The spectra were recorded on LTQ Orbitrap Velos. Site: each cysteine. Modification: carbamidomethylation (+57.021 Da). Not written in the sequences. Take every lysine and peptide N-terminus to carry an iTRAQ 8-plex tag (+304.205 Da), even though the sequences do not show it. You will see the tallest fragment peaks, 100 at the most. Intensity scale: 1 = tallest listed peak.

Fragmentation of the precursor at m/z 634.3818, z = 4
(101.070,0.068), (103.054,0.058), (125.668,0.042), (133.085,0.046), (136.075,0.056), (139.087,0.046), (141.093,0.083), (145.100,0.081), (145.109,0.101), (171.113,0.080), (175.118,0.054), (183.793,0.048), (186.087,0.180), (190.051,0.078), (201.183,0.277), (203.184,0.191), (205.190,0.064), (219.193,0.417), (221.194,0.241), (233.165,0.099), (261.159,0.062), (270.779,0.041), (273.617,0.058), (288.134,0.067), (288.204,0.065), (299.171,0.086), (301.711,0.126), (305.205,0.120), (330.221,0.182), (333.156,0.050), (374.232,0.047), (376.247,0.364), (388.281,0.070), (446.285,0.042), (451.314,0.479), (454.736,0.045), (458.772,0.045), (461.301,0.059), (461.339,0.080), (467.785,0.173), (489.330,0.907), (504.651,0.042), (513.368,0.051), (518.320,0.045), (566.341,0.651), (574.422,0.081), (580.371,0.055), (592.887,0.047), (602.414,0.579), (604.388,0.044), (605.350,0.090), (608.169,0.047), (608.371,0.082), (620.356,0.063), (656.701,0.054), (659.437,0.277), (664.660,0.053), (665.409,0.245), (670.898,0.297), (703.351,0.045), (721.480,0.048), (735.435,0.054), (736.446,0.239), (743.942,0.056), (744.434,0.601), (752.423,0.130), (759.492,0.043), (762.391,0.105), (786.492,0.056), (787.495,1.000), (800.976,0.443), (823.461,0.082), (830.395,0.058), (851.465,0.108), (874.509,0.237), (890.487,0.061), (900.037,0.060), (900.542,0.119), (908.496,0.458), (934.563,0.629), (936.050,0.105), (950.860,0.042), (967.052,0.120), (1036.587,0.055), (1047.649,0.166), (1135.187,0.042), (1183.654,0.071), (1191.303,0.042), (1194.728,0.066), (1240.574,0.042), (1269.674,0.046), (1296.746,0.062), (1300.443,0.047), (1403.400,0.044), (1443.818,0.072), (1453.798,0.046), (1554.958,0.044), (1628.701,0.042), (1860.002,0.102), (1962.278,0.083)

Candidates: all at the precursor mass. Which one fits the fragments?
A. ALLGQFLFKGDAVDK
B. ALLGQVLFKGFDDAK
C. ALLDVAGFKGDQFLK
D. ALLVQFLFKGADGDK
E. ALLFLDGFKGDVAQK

ALLGQFLFKGDAVDK, option A. b and y ion matches: 20 for A, 9 for B, 5 for C, 6 for D and 5 for E.

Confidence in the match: very strong
Fragment assignments: 101.07: imm(Q); 171.11: internal LG; 186.09: internal GQ; 233.17: internal FL-CO; 261.16: internal FL; 299.17: internal LGQ; 333.16: internal GQF; 376.25: b(1)+; 451.31: y(1)+; 461.34: a(2)+; 489.33: b(2)+; 566.34: y(2)+; 574.42: a(3)+; 580.37: internal FK; 602.41: b(3)+; 605.35: internal KGD; 659.44: b(4)+; 665.41: y(3)+; 670.90: y(7)++; 735.44: y(8)-H2O++; 736.45: y(4)+; 744.43: y(8)++; 752.42: internal FKGD; 759.49: a(5)+; 787.50: b(5)+; 800.98: y(9)++; 851.47: y(5)+; 874.51: y(10)++; 890.49: y(6)-H2O+; 900.04: b(11)++; 900.54: b(11)++ iso1; 908.50: y(6)+; 934.56: b(6)+; 967.05: y(12)++; 1047.65: b(7)+; 1194.73: b(8)+